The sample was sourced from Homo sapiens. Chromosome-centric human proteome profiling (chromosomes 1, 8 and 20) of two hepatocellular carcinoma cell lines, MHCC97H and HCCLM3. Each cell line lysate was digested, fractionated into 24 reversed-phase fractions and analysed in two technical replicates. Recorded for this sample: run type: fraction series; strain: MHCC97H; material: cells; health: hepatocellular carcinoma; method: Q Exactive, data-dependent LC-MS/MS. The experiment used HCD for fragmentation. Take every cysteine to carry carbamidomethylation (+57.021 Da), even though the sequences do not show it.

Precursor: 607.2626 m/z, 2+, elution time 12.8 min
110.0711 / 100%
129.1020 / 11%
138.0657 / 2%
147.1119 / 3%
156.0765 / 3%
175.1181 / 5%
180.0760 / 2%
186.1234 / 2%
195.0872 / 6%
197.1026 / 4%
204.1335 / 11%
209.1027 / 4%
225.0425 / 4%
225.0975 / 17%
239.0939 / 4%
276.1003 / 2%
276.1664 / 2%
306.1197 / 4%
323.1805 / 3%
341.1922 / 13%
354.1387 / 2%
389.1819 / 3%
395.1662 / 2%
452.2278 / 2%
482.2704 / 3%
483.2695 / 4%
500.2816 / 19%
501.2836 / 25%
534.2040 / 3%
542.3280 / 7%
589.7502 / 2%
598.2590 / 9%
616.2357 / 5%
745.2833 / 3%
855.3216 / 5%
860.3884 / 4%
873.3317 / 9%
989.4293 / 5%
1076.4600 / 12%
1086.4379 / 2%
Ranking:
* HSEFDEQHGK (99%)
Elemental formula: C51H72N16O19
Precursor error: -4.4 ppm
Matched intensity: 70%
Cleavages seen: 8 of 9
Taxon: Homo sapiens
Stretches of unproven order: F4-D5
Annotated peaks: 147.1119 = y1, 204.1335 = y2, 341.1922 = y3, 860.3884 = y7, 989.4293 = y8, 1076.4600 = y9, 225.0975 = b2, 354.1387 = b3, 616.2357 = b5, 745.2833 = b6, 873.3317 = b7, 534.2040 = b9^2+, 129.1020 = y1-18, 186.1234 = y2-18, 323.1805 = y3-18, 452.2278 = y4-17, 855.3216 = b7-18, 197.1026 = a2, 598.2590 = parent-18^2+, 195.0872 = internal HG, 395.1662 = internal EQH, 110.0711 = imm. H